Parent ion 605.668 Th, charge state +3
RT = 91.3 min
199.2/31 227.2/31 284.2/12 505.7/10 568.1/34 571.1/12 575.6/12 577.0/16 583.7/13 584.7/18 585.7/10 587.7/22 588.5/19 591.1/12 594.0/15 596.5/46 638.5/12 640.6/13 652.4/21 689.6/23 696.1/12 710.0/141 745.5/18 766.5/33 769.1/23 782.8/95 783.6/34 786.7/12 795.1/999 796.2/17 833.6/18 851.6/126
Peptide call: ILGIDEENERVSLSIK
Probability correct: 90%
Modifications: none | Intensity explained: 74% | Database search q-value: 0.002 | Protein match: Small ribosomal subunit protein bS1 (rpsA, Q99U14) | Protein positions: 333-348 | Stretches of unproven order: E7-K16
Fragment matches:
587.7	y10 2+
652.4	y11 2+
710.0	y12 2+
766.5	y13 2+
795.1	y14 2+
851.6	y15 2+
568.1	y15 3+
227.2	b2

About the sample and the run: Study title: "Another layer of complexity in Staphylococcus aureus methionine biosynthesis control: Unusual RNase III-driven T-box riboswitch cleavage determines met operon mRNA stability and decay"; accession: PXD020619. Source organism: Staphylococcus aureus subsp. aureus str. Newman. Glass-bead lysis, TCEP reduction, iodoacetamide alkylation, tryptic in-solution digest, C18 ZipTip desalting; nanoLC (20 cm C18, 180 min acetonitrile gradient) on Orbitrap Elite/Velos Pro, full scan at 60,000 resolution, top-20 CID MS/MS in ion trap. Peptides were produced with trypsin as the protease. Frag. method: CID. Fragment tolerance: 0.5 m/z.